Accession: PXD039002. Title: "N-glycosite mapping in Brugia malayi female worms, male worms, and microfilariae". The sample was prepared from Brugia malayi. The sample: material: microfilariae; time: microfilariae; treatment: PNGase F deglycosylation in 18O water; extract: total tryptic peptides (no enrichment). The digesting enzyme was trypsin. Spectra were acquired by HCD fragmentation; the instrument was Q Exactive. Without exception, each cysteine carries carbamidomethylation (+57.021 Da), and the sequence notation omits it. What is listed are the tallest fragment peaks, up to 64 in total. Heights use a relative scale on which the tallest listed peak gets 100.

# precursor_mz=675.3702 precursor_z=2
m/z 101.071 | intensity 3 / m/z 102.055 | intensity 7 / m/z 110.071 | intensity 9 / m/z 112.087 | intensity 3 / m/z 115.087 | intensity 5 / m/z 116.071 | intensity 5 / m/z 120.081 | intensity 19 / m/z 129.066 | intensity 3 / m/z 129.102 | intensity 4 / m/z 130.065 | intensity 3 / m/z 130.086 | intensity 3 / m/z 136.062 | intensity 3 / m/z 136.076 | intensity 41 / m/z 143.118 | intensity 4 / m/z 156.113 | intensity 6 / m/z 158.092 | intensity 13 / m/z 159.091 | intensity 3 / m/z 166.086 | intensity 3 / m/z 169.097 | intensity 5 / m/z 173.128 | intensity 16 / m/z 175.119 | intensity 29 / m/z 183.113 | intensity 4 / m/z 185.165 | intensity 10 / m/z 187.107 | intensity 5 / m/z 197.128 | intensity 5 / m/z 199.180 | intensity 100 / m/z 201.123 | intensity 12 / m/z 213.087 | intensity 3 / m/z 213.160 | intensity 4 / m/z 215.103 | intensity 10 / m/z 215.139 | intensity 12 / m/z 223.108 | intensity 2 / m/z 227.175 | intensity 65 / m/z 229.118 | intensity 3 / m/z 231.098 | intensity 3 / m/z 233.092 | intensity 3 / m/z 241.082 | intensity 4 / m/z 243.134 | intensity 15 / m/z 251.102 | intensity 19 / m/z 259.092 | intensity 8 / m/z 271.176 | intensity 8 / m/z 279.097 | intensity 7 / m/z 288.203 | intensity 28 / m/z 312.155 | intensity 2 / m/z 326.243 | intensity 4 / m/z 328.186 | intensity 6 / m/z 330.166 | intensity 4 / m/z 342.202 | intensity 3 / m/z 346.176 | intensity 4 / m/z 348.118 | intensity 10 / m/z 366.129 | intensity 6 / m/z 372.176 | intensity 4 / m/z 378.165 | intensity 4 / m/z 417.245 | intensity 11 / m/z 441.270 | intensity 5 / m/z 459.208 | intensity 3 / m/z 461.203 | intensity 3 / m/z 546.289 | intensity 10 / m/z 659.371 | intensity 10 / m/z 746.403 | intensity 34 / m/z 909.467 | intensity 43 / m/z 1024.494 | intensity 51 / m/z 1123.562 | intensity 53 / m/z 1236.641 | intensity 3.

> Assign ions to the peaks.
| m/z | ion |
|---|---|
| 175.119 | y1 |
| 288.203 | y2 |
| 417.245 | y3 |
| 546.289 | y4 |
| 659.371 | y5 |
| 746.403 | y6 |
| 909.467 | y7 |
| 1024.494 | y8 |
| 1123.562 | y9 |
| 1236.641 | y10 |
| 227.175 | b2 |
| 326.243 | b3 |
| 441.270 | b4 |
| 158.092 | y1-NH3 |
| 271.176 | y2-NH3 |
| 199.180 | a2 |
| 173.128 | internal SL-CO |
| 183.113 | internal SL-H2O |
| 185.165 | internal LV-CO |
| 187.107 | internal VD-CO |
| 201.123 | internal SL |
| 213.160 | internal LV |
| 215.103 | internal VD |
| 215.139 | internal LE-CO |
| 223.108 | internal YS-CO |
| 231.098 | internal EE-CO |
| 233.092 | internal YS-H2O |
| 241.082 | internal EE-H2O |
| 243.134 | internal LE |
| 251.102 | internal YS |
| 259.092 | internal EE |
| 279.097 | internal DY |
| 312.155 | internal SLE-H2O |
| 328.186 | internal LVD |
| 330.166 | internal SLE |
| 348.118 | internal DYS-H2O |
| 366.129 | internal DYS |
| 372.176 | internal LEE |
| 378.165 | internal VDY |
| 459.208 | internal SLEE |
| 102.055 | immonium E |
| 112.087 | immonium R-NH3 |
| 136.076 | immonium Y |

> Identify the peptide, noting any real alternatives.
LLVDYSLEEIR [firm]

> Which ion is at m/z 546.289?
Peak at m/z 546.289, assigned y4: the last 4 residues (EEIR), charge 1+.

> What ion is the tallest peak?
The peak at m/z 199.180 is the ion a2, which here means the first 2 residues (LL), charge 1+, minus CO.

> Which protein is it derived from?
Nicotinamide phosphoribosyltransferase (bma-nprt-1, A0A0J9XYZ8), residues 449 to 459; number of other genes with the same peptide: 1.